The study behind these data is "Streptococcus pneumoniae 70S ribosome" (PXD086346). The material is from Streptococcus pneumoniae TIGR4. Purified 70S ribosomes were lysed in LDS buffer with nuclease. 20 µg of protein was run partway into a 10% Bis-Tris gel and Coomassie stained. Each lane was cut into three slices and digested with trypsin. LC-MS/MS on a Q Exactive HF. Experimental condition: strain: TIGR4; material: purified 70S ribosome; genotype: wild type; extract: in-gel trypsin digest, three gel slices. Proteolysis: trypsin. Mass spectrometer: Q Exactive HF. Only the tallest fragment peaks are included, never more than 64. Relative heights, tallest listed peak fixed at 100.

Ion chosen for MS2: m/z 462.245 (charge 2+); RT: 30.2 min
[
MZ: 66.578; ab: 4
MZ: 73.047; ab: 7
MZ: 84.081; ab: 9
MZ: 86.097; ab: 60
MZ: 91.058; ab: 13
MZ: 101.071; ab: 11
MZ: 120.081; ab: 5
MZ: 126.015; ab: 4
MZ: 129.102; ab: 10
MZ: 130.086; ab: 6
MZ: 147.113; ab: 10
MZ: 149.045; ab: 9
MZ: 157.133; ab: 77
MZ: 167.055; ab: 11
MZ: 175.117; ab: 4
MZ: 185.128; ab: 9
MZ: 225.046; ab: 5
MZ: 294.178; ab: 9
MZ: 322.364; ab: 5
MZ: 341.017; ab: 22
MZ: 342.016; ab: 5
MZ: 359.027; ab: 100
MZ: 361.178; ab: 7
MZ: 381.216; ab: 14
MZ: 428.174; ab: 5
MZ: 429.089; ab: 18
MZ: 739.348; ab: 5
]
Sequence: AIQTESFK (very likely)
PTMs: none | Chemical formula: C41H66N10O14 | Theoretical neutral mass: 922.4760 Da | Bond coverage: 4 of 7 | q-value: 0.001 | Taxon: Streptococcus pneumoniae | Precursor neutral mass: 922.475 Da | Order not fixed by the main ion series: A1-I2, Q3-E5
Fragment assignments:
m/z 147.113: y1 +K
m/z 294.178: y2 +F
m/z 381.216: y3 +S
m/z 739.348: y6 +QTE
m/z 185.128: b2 +AI
m/z 129.102: y1-H2O
m/z 130.086: y1-NH3
m/z 361.178: y6-H2O^2
m/z 157.133: a2
m/z 84.081: imm K-NH3
m/z 86.097: imm L/I
m/z 101.071: imm Q
m/z 120.081: imm F